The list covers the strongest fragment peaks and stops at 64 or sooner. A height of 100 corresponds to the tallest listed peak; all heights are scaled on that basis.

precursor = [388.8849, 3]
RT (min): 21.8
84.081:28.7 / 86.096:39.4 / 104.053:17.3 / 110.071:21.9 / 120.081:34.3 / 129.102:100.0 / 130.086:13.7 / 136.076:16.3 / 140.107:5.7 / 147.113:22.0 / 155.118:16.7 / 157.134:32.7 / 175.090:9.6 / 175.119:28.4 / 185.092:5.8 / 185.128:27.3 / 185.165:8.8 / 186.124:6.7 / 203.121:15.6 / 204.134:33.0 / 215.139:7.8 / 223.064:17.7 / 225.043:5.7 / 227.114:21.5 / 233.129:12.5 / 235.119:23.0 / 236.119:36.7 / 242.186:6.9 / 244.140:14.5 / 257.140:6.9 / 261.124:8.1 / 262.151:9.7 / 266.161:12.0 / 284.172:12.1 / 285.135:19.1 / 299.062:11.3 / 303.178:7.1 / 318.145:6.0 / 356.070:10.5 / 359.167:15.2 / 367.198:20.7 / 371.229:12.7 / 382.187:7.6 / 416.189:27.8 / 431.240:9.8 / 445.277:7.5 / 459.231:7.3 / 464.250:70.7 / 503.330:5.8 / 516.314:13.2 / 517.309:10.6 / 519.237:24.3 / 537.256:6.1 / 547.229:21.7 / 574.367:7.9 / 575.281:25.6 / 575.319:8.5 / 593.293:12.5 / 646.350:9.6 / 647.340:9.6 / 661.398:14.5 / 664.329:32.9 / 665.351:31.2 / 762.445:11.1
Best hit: VMATTSASLKR 90%
PTMs: none | Precursor error: -0.3 ppm | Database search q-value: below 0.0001 | Source protein: CAP-Gly domain-containing linker protein 1 (CLIP1, P30622) | Precursor neutral mass: 1163.633 Da | Order taken from the database: V1-T4, S8-K10
Peaks accounted for:
86.096	imm L/I
84.081	imm K-NH3
175.119	y1
104.053	imm M
203.121	a2
661.398	y6
762.445	y7
574.367	y5
503.330	y4
Probable second peptide in the scan: LAEPYGK/2 at m/z 389.21, with y1 147.113, b2 185.128, y2 204.134, y3 367.198, y4 464.250, y5 593.293, y6 664.329

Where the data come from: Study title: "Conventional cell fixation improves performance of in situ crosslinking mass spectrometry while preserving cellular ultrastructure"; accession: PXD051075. The study's record names Escherichia coli and Homo sapiens. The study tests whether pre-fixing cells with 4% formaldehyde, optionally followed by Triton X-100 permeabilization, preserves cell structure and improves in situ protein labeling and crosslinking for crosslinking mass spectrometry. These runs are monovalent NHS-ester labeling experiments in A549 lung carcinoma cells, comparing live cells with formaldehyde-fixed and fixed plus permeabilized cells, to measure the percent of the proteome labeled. Sample details: strain: A549; material: cells; treatment: no fixation; dose: 1 mM labeling reagent; time: 30 min labeling; medium: Ham's F-12K with 10% FBS. Proteolysis: trypsin. The peptide ions were fragmented by HCD; the mass spectrometer was Orbitrap Eclipse.